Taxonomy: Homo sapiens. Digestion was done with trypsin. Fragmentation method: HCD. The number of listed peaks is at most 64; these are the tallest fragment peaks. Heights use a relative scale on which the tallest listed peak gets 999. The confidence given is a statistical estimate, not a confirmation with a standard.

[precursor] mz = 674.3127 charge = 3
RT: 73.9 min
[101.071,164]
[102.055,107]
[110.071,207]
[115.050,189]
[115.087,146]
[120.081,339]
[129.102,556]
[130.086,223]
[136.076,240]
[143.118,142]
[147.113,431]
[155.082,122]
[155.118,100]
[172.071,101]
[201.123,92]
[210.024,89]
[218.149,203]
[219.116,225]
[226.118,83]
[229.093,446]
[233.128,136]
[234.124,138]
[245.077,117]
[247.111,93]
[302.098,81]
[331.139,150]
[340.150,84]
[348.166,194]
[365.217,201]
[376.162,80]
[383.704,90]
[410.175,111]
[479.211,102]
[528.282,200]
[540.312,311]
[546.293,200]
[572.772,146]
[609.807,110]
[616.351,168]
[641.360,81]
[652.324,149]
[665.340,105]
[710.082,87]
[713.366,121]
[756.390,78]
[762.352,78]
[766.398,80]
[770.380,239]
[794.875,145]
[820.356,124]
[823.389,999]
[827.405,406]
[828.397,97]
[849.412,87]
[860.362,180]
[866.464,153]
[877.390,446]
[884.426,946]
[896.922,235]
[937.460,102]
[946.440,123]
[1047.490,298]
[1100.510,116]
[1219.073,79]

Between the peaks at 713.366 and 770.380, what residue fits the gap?
The step is 57.014; glycine (G) has residue mass 57.021 and matches it.

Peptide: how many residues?
It has 21 residues.

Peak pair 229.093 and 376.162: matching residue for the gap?
The gap equals 147.069 and corresponds to phenylalanine (F), which has a residue mass of 147.068.

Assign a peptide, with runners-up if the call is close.
GGNFGGRSSGPYGGGGQYFAK (confidence 0.99)

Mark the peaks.
101.071 [imm Q], 115.050 [b2], 120.081 [imm F], 129.102 [y1-H2O], 130.086 [y1-NH3], 136.076 [imm Y], 147.113 [y1], 155.082 [int. GP], 172.071 [int. GN], 201.123 [y2-NH3], 218.149 [y2], 229.093 [b3], 348.166 [a4], 365.217 [y3], 376.162 [b4], 479.211 [b11-NH3(2+)], 528.282 [y4], 572.772 [y11(2+)], 713.366 [y6], 770.380 [y7], 794.875 [y16(2+)], 823.389 [y17(2+)], 827.405 [y8], 860.362 [b10-NH3], 877.390 [b10], 884.426 [y9], 896.922 [y18(2+)], 1047.490 [y10]

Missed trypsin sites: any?
It contains 1, located after R7.

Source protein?
Heterogeneous nuclear ribonucleoprotein A1 (HNRNPA1, P09651), residues 330 to 350 (shared; other genes: 1).